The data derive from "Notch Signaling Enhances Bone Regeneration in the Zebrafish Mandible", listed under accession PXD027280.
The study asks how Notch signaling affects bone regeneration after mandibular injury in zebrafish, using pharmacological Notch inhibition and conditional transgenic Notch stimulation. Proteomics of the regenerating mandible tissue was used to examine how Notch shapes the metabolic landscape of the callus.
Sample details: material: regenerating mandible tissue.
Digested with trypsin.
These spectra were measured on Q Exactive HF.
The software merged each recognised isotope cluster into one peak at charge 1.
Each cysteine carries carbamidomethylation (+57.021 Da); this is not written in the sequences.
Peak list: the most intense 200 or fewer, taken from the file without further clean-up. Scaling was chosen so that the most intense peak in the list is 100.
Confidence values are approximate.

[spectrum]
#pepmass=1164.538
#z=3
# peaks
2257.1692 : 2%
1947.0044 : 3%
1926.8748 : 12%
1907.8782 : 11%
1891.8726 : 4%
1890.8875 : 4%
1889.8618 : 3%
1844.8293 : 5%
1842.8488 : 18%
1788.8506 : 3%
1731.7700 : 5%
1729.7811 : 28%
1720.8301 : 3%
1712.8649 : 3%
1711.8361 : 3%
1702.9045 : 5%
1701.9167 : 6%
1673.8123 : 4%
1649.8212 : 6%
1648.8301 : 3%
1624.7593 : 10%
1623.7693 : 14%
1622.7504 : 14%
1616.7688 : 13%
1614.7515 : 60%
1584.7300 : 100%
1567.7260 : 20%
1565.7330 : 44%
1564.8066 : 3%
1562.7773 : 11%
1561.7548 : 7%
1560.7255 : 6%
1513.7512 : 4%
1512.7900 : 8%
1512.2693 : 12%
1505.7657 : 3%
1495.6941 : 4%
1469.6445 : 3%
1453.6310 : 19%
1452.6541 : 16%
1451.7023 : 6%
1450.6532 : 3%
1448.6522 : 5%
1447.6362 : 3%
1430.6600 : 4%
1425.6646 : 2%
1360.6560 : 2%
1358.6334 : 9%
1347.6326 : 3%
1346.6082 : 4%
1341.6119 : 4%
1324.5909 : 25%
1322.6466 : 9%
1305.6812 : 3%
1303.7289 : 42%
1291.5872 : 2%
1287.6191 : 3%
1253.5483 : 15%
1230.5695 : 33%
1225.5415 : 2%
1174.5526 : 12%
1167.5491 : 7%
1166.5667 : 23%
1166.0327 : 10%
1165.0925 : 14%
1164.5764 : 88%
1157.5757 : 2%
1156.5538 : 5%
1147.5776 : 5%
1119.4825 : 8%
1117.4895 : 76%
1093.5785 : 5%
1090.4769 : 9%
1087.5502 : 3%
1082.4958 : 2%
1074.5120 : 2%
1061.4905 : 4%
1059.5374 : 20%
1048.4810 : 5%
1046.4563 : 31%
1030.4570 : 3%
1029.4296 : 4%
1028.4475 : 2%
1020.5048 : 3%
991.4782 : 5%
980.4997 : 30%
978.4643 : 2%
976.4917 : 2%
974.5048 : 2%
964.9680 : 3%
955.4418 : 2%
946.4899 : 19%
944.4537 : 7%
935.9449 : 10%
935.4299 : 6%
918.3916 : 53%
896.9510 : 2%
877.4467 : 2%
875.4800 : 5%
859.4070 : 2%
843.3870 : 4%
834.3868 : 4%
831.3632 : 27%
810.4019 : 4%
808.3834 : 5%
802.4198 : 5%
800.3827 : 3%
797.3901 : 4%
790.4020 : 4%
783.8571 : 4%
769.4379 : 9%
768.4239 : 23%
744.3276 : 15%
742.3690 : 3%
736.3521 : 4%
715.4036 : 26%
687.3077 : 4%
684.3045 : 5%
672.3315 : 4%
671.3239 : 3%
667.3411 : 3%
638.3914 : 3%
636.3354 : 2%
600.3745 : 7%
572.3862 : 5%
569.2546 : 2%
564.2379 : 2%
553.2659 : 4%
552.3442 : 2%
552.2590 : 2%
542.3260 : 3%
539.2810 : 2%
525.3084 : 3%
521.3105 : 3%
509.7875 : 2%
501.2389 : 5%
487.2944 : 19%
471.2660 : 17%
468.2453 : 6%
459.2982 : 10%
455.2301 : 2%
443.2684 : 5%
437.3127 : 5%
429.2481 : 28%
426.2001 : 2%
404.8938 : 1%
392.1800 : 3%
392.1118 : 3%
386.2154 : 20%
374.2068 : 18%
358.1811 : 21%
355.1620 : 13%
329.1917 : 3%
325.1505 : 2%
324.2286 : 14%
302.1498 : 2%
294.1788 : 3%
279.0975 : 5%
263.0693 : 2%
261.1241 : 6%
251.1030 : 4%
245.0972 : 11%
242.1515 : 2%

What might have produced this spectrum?
#1 DYLGDFIEHYAQLGPSTPEQIAQSSGGEDGGPR (prob. 98%)

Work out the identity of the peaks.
{"329.1917": "y3", "386.2154": "y4", "501.2389": "y5", "687.3077": "y7", "744.3276": "y8", "831.3632": "y9", "918.3916": "y10", "1046.4563": "y11", "1117.4895": "y12", "1230.5695": "y13", "1358.6334": "y14", "1584.7300": "y16", "843.3870": "y17^2", "935.4299": "y19^2", "1926.8748": "y20", "279.0975": "b2", "392.1800": "b3", "564.2379": "b5", "1090.4769": "b9", "1253.5483": "b10", "1324.5909": "b11", "1452.6541": "b12", "1565.7330": "b13", "1622.7504": "b14", "1907.8782": "b17", "1287.6191": "b23^2", "1028.4475": "y11-H2O", "1029.4296": "y11-NH3", "1341.6119": "y14-NH3", "1469.6445": "y15-H2O", "783.8571": "y16-H2O^2", "834.3868": "y17-H2O^2", "955.4418": "y20-NH3^2", "1788.8506": "b16-H2O", "1889.8618": "b17-H2O", "251.1030": "a2", "242.1515": "internal-QL", "355.1620": "internal-PEQ", "468.2453": "internal-PEQI", "539.2810": "internal-PEQIA", "667.3411": "internal-PEQIAQ"}

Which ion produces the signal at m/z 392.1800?
The peak at m/z 392.1800 comes from b3, that is, the first 3 residues (DYL), charge 1+.

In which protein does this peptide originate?
Purine-rich element-binding protein Ba (purba, A0A0R4IS70), residues 99 to 131.

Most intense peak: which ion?
Ion y16 is the peak at m/z 1584.7300: the last 16 residues (PEQIAQSSGGEDGGPR), charge 1+.

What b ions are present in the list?
b2, b3, b5, b9, b10, b11, b12, b13, b14, b17 and b23.